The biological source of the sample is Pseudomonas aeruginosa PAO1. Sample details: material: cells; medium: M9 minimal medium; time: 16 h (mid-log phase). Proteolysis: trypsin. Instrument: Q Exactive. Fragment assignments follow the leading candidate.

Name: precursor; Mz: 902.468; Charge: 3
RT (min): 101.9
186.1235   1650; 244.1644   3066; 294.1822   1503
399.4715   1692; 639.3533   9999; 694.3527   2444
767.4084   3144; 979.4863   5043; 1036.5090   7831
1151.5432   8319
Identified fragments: [(639.3533, "y6"), (767.4084, "y7"), (979.4863, "y9"), (1036.5090, "y10"), (1151.5432, "y11"), (186.1235, "b2")]
Possible sequences:
- GKPLSTAQSSAQALTIDGPDQPQAARP, toss-up